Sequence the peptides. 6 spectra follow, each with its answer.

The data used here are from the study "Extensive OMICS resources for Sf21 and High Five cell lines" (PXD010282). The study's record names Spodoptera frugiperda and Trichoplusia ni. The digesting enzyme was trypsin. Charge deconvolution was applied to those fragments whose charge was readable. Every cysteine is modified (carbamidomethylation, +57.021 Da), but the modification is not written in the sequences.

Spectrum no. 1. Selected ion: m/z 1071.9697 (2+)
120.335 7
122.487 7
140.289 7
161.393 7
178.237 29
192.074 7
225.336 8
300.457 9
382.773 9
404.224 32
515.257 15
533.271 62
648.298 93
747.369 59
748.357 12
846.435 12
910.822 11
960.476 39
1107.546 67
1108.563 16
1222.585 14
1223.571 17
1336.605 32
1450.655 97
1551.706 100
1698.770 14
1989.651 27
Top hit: GSNADFTNNDFNVVDEQTR
Estimated confidence: 0.99
Other possibilities: nothing close
Modified residues: none | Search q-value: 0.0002 | Measured neutral mass: 2141.925 Da
Fragment ions: 404.224 is y3; 515.257 is y4-H2O; 533.271 is y4; 648.298 is y5; 747.369 is y6; 846.435 is y7; 960.476 is y8; 1107.546 is y9; 1222.585 is y10; 1336.605 is y11; 1450.655 is y12; 1551.706 is y13; 1698.770 is y14

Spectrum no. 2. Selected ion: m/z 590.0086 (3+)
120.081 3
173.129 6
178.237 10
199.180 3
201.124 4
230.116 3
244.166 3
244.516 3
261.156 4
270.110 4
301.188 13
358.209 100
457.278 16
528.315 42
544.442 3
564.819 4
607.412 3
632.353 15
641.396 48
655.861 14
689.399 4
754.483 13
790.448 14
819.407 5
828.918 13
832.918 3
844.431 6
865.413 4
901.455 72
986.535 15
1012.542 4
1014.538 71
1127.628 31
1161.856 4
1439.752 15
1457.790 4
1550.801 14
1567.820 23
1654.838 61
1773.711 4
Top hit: RLQFSPDGLLLAVPGGK
Estimated confidence: 0.99
Other possibilities: nothing close
Modified residues: none | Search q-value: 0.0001 | Measured neutral mass: 1767.004 Da
Fragment ions: 120.081 is imm. F; 261.156 is y3; 270.110 is int(PDG); 358.209 is y4; 457.278 is y5; 528.315 is y6; 632.353 is b5; 641.396 is y7; 754.483 is y8; 844.431 is b7; 901.455 is b8; 1014.538 is b9; 1127.628 is b10

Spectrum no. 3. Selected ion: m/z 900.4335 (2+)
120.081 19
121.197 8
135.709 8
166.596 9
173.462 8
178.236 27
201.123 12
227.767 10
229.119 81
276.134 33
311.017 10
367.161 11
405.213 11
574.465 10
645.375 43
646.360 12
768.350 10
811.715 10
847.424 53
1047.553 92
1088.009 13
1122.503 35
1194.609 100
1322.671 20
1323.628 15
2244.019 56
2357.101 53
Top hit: SDFQQFSISDQQTLR
Estimated confidence: 0.90
Other possibilities: nothing close
Modified residues: none | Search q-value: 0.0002 | Measured neutral mass: 1798.852 Da
Fragment ions: 120.081 is imm. F; 201.123 is int(SI); 276.134 is int(FQ); 645.375 is y5; 847.424 is y7; 1047.553 is y9; 1194.609 is y10; 1322.671 is y11

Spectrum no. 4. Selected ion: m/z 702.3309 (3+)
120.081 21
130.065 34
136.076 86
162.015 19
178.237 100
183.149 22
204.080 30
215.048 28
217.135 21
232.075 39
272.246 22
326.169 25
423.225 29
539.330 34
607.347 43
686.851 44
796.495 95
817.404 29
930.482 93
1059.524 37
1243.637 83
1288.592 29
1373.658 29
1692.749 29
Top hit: ACEQMIEALELDHNLYR
Estimated confidence: 0.90
Other possibilities: nothing close
Modified residues: only the fixed ones | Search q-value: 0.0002 | Measured neutral mass: 2103.971 Da
Fragment ions: 136.076 is imm. Y; 204.080 is a2; 232.075 is b2; 686.851 is y11++; 817.404 is y6; 930.482 is y7; 1059.524 is y8; 1243.637 is y10; 1288.592 is b11

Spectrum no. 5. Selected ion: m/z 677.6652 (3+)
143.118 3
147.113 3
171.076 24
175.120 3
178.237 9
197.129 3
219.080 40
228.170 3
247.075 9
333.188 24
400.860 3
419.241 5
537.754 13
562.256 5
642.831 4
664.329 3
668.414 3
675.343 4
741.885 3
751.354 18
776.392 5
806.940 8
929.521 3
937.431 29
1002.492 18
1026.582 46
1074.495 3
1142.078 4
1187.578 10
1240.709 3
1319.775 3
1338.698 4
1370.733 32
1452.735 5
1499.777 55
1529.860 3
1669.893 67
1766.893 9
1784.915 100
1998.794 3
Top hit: DMDGLEIRVPETINDARS
Estimated confidence: 0.99
Other possibilities: nothing close
Modified residues: none | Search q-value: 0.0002 | Measured neutral mass: 2029.974 Da
Fragment ions: 197.129 is int(VP); 219.080 is a2; 247.075 is b2; 333.188 is y3; 562.256 is y5; 675.343 is y6; 741.885 is y13-NH3++; 776.392 is y7; 806.940 is y14++; 1002.492 is y9; 1370.733 is y12; 1499.777 is y13; 1669.893 is y15; 1766.893 is y16-H2O; 1784.915 is y16

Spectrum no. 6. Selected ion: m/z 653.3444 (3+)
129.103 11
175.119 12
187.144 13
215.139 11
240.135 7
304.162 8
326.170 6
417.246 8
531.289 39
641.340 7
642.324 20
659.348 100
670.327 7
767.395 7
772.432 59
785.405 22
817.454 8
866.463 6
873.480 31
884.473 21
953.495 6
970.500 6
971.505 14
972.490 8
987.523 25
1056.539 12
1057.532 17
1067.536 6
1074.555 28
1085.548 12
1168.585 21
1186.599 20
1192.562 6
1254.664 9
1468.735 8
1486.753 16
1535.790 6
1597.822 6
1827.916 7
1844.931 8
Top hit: ITEKPESVSNTLQNLER
Estimated confidence: 0.99
Other possibilities: nothing close
Modified residues: none | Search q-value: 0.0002 | Measured neutral mass: 1957.011 Da
Fragment ions: 175.119 is y1; 187.144 is a2; 215.139 is b2; 304.162 is y2; 326.170 is b3-H2O; 417.246 is y3; 531.289 is y4; 641.340 is y5-H2O; 642.324 is y5-NH3; 659.348 is y5; 767.395 is b7-H2O; 772.432 is y6; 785.405 is b7; 866.463 is b8-H2O; 873.480 is y7; 884.473 is b8; 953.495 is b9-H2O; 970.500 is y8-NH3; 971.505 is b9; 987.523 is y8; 1056.539 is y9-H2O; 1057.532 is y9-NH3; 1067.536 is b10-H2O; 1074.555 is y9; 1085.548 is b10; 1168.585 is b11-H2O; 1186.599 is b11; 1468.735 is y13-H2O; 1486.753 is y13; 1597.822 is y14-NH3; 1827.916 is y16-NH3; 1844.931 is y16